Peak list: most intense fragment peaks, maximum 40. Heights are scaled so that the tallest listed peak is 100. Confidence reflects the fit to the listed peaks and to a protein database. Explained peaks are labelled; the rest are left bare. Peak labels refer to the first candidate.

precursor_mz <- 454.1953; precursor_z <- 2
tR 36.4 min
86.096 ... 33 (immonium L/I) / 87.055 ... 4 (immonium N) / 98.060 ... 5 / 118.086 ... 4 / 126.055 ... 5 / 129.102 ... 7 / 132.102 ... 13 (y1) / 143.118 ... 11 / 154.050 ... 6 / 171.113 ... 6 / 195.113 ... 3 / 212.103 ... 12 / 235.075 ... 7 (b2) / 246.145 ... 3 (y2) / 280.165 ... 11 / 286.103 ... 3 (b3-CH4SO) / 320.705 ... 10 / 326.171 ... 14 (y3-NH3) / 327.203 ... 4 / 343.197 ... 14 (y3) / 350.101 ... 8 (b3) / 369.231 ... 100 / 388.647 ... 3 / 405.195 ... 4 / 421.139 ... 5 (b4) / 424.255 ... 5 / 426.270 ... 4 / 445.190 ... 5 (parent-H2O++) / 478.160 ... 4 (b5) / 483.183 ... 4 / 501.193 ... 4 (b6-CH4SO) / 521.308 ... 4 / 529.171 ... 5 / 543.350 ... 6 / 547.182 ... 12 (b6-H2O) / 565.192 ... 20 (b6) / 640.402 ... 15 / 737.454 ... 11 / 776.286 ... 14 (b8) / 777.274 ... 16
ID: SM(ox)DAGSPNL
Confidence in the match: 0.99
Modified residues: oxidation on M2
Chemical formula: C35H58N10O16S
Monoisotopic mass: 906.3753 Da
Bonds covered: 7 of 8
Source protein: Mothers against decapentaplegic homolog 3 (SMAD3, P84022)
Position in protein: 199-207
Protein's organism: Homo sapiens
Measured neutral mass: 906.376 Da
Residues the ladder does not order: S1-M2

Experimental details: Species of origin: Homo sapiens. Conditions of this sample: run type: fraction series; strain: SK-N-MC expressing HLA-A*02:01; material: cells; health: Ewing sarcoma; treatment: interferon gamma; dose: 100 IU/mL; time: 24 h; extract: HLA class I peptides (bb7.2 immunoprecipitation); fraction: 2. The peptides were measured without protease digestion. The fragmentation method was HCD, and the measurements were made on Orbitrap Fusion.